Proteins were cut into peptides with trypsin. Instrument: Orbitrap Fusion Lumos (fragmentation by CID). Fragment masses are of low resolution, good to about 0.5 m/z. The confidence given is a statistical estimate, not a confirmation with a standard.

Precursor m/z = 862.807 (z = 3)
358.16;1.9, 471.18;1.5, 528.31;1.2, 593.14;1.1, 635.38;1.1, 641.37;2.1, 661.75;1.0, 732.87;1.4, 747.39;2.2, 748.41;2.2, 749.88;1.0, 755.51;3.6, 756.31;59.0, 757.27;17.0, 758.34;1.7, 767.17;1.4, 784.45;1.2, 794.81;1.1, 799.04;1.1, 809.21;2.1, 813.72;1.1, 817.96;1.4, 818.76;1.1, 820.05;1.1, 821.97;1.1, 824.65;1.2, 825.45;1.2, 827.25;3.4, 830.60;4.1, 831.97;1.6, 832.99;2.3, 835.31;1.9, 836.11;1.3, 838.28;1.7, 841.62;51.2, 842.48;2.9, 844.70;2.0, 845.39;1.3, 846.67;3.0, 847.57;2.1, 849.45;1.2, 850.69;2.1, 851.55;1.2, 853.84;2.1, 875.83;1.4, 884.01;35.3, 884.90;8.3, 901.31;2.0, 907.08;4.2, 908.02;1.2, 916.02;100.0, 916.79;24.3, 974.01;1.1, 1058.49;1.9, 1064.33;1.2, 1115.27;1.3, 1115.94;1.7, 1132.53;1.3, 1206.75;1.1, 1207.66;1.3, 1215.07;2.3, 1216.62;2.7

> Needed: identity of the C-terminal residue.
It is lysine (K).

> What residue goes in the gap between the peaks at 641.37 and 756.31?
A residue mass of 115.03, that of aspartate (D), matches the observed gap of 114.94.

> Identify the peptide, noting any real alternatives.
(+229.16)-QIGIDPPRGVLM(+15.99)YGPPGC(+57.02)GK(+229.16), probability 0.99

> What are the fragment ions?
- 641.37: b4
- 747.39: y5
- 756.31: b5
- 757.27: b5 13C
- 827.25: y6-NH3
- 907.08: y15-H2O++
- 916.02: y15++

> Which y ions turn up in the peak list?
y5 and y15.